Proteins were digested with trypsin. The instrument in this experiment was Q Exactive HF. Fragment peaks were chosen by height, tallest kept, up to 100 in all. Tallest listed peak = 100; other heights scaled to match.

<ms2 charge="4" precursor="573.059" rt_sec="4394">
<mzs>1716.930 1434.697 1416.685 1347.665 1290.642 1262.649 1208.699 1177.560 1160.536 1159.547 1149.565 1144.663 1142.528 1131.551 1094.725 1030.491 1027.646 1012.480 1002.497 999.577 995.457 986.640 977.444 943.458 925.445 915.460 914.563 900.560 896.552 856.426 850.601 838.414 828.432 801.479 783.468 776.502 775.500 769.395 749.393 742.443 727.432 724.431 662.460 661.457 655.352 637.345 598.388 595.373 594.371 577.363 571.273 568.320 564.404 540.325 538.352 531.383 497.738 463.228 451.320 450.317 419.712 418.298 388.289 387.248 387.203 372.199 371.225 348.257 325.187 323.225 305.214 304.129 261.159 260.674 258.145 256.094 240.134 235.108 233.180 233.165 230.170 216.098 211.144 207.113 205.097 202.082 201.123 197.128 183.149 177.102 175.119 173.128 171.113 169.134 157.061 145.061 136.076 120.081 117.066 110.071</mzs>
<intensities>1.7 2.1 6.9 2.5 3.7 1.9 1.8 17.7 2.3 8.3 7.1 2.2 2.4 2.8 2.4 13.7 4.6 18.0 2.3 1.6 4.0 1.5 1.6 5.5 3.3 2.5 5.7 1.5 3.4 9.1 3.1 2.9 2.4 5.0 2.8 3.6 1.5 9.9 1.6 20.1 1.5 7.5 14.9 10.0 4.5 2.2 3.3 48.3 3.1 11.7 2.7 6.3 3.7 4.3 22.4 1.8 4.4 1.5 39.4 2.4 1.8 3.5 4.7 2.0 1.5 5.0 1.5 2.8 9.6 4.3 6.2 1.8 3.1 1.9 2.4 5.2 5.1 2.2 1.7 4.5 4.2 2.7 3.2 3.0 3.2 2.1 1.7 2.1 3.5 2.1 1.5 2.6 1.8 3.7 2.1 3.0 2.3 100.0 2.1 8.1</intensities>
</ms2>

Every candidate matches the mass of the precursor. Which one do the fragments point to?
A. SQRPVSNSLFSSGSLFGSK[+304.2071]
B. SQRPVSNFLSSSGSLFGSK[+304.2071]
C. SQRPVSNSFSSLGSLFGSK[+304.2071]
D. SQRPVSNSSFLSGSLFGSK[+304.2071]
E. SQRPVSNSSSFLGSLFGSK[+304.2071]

E, sequence SQRPVSNSSSFLGSLFGSK[+304.2071]. Ion types: b and y; matched: 14 for A, 13 for B, 15 for C, 15 for D and 17 for E.

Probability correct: 0.99
Fragment annotation: {"int(GS-CO)": 117.066, "imm(F)": 120.081, "int(GS)": 145.061, "int(PV-CO)": 169.134, "int(LG)": 171.113, "int(SL-CO)": 173.128, "int(FG-CO)": 177.102, "int(PV)": 197.128, "int(SL)": 201.123, "int(SN)": 202.082, "int(FG)": 205.097, "int(SF-CO)": 207.113, "b2": 216.098, "int(FL-CO)": 233.165, "int(SF)": 235.108, "int(LGS-H2O)": 240.134, "int(LGS)": 258.145, "y2-H2O++": 260.674, "int(FL)": 261.159, "tag ion": 305.214, "b3": 372.199, "b8-H2O++": 419.712, "y1": 451.320, "b9-H2O++": 463.228, "y2": 538.352, "a5": 540.325, "b5": 568.320, "y3-H2O": 577.363, "y3": 595.373, "b6-H2O": 637.345, "b6": 655.352, "y4-H2O": 724.431, "y4": 742.443, "b7": 769.395, "a8": 828.432, "b8-H2O": 838.414, "b8": 856.426, "a9": 915.460, "b9-H2O": 925.445, "b9": 943.458, "y7": 999.577, "a10": 1002.497, "b10-H2O": 1012.480, "b10": 1030.491, "a11": 1149.565, "b11-H2O": 1159.547, "b11-NH3": 1160.536, "b11": 1177.560, "a12": 1262.649, "b12": 1290.642, "b13": 1347.665, "b14-H2O": 1416.685, "b14": 1434.697}